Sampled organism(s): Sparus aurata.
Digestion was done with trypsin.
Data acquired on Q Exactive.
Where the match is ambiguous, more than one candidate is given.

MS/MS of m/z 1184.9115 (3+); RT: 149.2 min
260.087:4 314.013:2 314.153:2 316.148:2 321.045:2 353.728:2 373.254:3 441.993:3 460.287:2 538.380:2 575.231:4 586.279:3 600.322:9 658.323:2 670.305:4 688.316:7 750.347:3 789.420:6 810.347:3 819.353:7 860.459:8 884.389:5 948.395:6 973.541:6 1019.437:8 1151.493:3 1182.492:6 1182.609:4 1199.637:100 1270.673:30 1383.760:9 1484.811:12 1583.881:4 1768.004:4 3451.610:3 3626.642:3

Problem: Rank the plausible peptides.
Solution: SGDISDLMEAYGSLDNVAMVTLAPELANSQSVVR
Est. probability: 99%

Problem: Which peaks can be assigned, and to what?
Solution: 260.087 (b3) | 316.148 (int. DIS) | 373.254 (y3) | 460.287 (y4) | 575.231 (b6) | 600.322 (y11++) | 670.305 (b7-H2O) | 688.316 (b7) | 789.420 (y7) | 819.353 (b8) | 860.459 (y8) | 948.395 (b9) | 973.541 (y9) | 1019.437 (b10) | 1182.492 (b11) | 1182.609 (y11-NH3) | 1199.637 (y11) | 1270.673 (y12) | 1383.760 (y13) | 1484.811 (y14) | 1583.881 (y15)

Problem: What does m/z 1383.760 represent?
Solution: The m/z 1383.760 peak is y13, meaning the last 13 residues (LAPELANSQSVVR), charge 1+.

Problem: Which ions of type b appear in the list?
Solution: b3, b6, b7, b8, b9, b10 and b11.